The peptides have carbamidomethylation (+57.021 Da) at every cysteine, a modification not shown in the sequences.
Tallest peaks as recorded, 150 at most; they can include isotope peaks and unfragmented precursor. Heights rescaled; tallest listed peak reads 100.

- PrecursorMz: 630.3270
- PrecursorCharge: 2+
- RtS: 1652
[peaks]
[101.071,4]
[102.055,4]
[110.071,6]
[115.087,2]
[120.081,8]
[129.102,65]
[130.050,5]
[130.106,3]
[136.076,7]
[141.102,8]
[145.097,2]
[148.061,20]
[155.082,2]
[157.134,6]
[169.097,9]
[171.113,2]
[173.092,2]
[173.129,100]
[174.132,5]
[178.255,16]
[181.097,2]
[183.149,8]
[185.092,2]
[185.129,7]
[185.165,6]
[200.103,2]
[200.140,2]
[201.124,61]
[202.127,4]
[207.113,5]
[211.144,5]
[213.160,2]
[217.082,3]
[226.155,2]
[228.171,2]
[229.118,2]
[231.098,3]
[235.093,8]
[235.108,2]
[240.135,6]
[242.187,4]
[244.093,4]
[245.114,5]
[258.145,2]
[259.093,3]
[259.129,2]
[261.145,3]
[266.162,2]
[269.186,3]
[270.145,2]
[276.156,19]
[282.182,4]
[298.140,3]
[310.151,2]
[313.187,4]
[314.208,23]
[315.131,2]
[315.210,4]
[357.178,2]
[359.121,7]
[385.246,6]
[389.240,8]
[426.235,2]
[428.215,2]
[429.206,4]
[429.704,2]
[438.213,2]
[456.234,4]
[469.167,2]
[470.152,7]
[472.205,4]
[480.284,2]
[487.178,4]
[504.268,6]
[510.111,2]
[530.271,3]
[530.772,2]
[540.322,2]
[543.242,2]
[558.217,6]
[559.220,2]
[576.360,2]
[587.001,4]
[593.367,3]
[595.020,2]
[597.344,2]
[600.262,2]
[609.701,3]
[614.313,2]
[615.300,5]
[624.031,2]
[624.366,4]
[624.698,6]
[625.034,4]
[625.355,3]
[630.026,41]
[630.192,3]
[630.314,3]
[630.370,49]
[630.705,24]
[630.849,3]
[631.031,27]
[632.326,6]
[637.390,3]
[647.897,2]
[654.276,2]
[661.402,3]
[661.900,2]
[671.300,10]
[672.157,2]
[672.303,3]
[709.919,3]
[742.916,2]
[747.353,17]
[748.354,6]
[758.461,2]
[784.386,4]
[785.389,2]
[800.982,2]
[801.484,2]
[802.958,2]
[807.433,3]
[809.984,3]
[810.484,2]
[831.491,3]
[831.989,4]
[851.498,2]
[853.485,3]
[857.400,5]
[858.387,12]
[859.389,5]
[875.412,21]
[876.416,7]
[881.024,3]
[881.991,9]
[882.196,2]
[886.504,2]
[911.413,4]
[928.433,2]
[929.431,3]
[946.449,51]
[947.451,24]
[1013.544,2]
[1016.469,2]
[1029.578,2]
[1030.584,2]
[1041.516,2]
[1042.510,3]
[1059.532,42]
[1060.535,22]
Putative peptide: SILAQDQDLKE (0.99)
Theoretical neutral mass: 1258.6405 Da
Mass error: -0.8 ppm
Intensity explained: 52%
Cleavages seen: 9 of 10
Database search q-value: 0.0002
Source protein: Probable ATP-dependent RNA helicase DDX10 (DDX10, Q13206)
Position in protein: 456-466
Neutral mass: 1258.639 Da
Fragment annotation: 173.129 is a2; 201.124 is b2; 946.449 is y8; 1059.532 is y9; 947.451 is y8 13C; 314.208 is b3; 1060.535 is y9 13C; 875.412 is y7; 148.061 is y1; 276.156 is y2; 747.353 is y6; 858.387 is y7-NH3; 389.240 is y3; 185.129 is internal LA; 876.416 is y7 13C; 359.121 is internal DQD; 632.326 is y5; 157.134 is internal LA-CO; 504.268 is y4; 748.354 is y6 13C; 385.246 is b4; 857.400 is y7-H2O; 130.050 is y1-H2O; 615.300 is y5-NH3; 174.132 is a2 13C; 859.389 is y7-NH3 13C; 102.055 is immonium E; 242.187 is internal LK; 472.205 is internal DQDL; 244.093 is internal QD; 202.127 is b2 13C; 429.206 is y7-H2O++; 487.178 is internal QDQD; 315.210 is b3 13C; 101.071 is immonium Q; 313.187 is internal LAQ; 530.271 is y9++; 1042.510 is y9-NH3; 929.431 is y8-NH3; 200.103 is internal AQ; 428.215 is internal LAQD; 229.118 is internal DL; 530.772 is y9++ 13C; 259.129 is y2-NH3; 357.178 is internal QDL; 315.131 is internal AQD; 614.313 is y5-H2O; 928.433 is y8-H2O; 1041.516 is y9-H2O; 429.704 is y7-H2O++ 13C; 438.213 is y7++; 258.145 is y2-H2O

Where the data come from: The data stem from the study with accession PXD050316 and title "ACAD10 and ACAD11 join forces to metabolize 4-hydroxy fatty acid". The analysed material came from Homo sapiens. Sample conditions: material: cell lysate affinity pull-down; extract: anti-HA pull-down. Cleaved with Glu-C. Spectra from Orbitrap Fusion Lumos, fragmentation method HCD.